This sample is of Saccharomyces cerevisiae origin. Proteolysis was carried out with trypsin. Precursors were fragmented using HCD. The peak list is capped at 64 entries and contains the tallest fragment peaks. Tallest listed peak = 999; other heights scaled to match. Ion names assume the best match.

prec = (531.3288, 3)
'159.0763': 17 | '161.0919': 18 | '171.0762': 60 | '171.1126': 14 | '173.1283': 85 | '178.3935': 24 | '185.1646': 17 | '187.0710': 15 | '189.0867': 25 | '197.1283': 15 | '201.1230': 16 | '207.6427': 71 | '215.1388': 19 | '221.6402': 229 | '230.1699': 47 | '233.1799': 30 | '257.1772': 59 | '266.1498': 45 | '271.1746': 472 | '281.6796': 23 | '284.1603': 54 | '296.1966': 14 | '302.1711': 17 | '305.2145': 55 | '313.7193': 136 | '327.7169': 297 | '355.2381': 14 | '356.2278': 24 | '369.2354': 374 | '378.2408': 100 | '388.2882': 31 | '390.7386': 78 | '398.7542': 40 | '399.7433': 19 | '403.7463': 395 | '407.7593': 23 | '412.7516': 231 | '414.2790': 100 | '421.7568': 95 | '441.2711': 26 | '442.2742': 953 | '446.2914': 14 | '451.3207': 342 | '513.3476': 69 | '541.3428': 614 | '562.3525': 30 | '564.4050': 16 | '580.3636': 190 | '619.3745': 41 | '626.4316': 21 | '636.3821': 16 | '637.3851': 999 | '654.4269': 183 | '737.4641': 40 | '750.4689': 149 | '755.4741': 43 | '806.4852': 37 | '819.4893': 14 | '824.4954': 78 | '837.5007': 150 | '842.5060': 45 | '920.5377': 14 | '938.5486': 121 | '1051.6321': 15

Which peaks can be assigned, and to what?
- 451.3207: y1
- 580.3636: y2
- 637.3851: y3
- 750.4689: y4
- 837.5007: y5
- 938.5486: y6
- 1051.6321: y7
- 442.2742: b1
- 221.6402: b1^2
- 541.3428: b2
- 271.1746: b2^2
- 654.4269: b3
- 327.7169: b3^2
- 755.4741: b4
- 378.2408: b4^2
- 842.5060: b5
- 421.7568: b5^2
- 562.3525: y2-18
- 281.6796: y2-18^2
- 619.3745: y3-18
- 819.4893: y5-18
- 920.5377: y6-18
- 737.4641: b4-18
- 369.2354: b4-18^2
- 824.4954: b5-18
- 412.7516: b5-18^2
- 414.2790: a1
- 513.3476: a2
- 626.4316: a3
- 159.0763: int(GE-28)
- 161.0919: int(TS-28)
- 171.0762: int(TS-18)
- 171.1126: int(IG)
- 173.1283: int(SI-28)
- 187.0710: int(GE)
- 189.0867: int(TS)
- 197.1283: int(LT-18)
- 201.1230: int(SI)
- 215.1388: int(LT)
- 284.1603: int(LTS-18)
- 302.1711: int(LTS)
- 305.2145: intact tag

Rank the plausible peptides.
(+304.21)-HVLTSIGEK(+304.21) (high)